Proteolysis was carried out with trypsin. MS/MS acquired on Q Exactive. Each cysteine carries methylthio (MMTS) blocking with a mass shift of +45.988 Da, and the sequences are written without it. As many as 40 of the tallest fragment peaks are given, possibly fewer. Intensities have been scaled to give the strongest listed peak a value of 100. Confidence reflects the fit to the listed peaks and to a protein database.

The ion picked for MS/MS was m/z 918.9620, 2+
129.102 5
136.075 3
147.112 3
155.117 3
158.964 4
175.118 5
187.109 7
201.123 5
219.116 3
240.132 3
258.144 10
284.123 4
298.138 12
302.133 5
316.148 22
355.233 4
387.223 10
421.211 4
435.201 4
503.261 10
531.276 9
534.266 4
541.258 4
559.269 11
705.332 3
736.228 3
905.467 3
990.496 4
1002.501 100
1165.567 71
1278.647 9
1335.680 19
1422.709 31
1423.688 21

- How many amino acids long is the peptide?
  Number of residues: 17.

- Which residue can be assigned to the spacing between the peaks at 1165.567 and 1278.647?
  The gap equals 113.080 and corresponds to leucine or isoleucine (L/I), which has a residue mass of 113.084.

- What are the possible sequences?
  ISDVSGIYPSGNIVMER (high)

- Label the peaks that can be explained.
  m/z 136.075: immonium Y
m/z 175.118: y(1)
m/z 187.109: internal-VS
m/z 201.123: b(2)
m/z 240.132: internal-SGI-H2O
m/z 258.144: internal-SGI
m/z 284.123: internal-SDV-H2O
m/z 298.138: b(3)-H2O
m/z 302.133: internal-SDV
m/z 316.148: b(3)
m/z 435.201: y(3)
m/z 531.276: a(6)
m/z 534.266: y(4)
m/z 541.258: b(6)-H2O
m/z 559.269: b(6)
m/z 1002.501: y(9)
m/z 1165.567: y(10)
m/z 1278.647: y(11)
m/z 1335.680: y(12)
m/z 1422.709: y(13)

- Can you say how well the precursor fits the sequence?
  Compared with the calculated m/z (918.9617), the error amounts to +0.4 ppm.

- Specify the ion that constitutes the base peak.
  The identity of the m/z 1002.501 peak is y(9): the last 9 residues (PSGNIVMER), charge 1+.

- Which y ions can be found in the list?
  y1, y3, y4, y9, y10, y11, y12 and y13.

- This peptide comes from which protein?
  UBX domain-containing protein 3 (UBX3, Q12229), residues 436 to 452.